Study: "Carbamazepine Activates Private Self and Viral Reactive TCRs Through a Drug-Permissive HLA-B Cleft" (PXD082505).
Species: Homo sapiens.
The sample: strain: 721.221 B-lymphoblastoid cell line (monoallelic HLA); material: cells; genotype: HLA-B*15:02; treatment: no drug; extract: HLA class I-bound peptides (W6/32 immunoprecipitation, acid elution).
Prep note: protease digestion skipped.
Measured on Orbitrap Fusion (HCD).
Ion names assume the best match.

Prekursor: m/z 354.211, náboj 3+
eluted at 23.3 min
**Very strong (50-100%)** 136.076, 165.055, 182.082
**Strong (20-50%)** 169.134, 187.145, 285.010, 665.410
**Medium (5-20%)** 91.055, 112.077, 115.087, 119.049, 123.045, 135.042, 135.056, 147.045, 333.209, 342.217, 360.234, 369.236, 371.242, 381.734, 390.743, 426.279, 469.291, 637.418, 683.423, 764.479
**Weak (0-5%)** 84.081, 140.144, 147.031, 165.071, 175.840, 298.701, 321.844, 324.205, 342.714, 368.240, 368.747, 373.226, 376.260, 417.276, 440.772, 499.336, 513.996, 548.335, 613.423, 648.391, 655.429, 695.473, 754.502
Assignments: 84.081 is imm(K-NH3); 136.076 is imm(Y); 182.082 is y1; 187.145 is a2; 298.701 is b5++; 333.209 is b6-H2O++; 342.217 is b6++; 371.242 is b3; 381.734 is b7-H2O++; 390.743 is b7++; 469.291 is RKPS internal; 499.336 is b4; 655.429 is a6; 665.410 is b6-H2O; 683.423 is b6
Call: TLRKPSPVY, 0.99
Formula: C49H81N13O13; Monoisotopic mass: 1059.6077 Da; Intensity explained: 47%; Bond coverage: 6 of 8; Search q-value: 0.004; Protein match: Zinc transporter 6 (SLC30A6, Q6NXT4); Residues: 84-92; Taxon: Homo sapiens; Precursor neutral mass: 1059.611 Da; Order not fixed by the main ion series: T1-R3